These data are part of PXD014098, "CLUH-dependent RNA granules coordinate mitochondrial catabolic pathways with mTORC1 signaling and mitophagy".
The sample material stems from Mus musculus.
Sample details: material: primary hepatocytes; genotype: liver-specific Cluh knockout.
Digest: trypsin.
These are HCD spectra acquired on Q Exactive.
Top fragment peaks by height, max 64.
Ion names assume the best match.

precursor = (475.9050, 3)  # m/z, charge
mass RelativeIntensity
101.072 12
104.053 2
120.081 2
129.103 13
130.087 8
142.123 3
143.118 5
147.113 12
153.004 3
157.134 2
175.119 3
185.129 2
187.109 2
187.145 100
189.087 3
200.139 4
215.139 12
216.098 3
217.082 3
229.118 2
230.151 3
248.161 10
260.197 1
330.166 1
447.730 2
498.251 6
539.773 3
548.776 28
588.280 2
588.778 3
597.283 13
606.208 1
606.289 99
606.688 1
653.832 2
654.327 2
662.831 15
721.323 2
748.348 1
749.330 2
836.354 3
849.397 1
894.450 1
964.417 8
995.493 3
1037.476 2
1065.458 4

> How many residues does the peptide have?
13 amino acid residues.

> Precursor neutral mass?
The neutral mass is 1424.693 Da, from (m/z − 1.00728) × 3.

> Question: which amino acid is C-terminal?
Lysine, i.e. K.

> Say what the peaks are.
101.072: immonium Q, 104.053: immonium M, 129.103: y(1)-H2O, 130.087: y(1)-NH3, 147.113: y(1), 187.145: a(2), 189.087: DT-CO internal, 215.139: b(2), 216.098: SQ internal, 217.082: DT internal, 229.118: LD internal, 230.151: y(2)-H2O, 248.161: y(2), 330.166: b(3), 447.730: y(8)++, 498.251: y(9)++, 539.773: y(10)-H2O++, 548.776: y(10)++, 597.283: y(11)-H2O++, 606.289: y(11)++, 653.832: y(12)-H2O++, 662.831: y(12)++, 894.450: y(8), 995.493: y(9)

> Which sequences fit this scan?
TLDTTGRMSSQTK [99%]

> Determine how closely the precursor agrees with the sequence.
Calc. m/z 475.9049, error +0.2 ppm.

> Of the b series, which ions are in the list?
b2 and b3.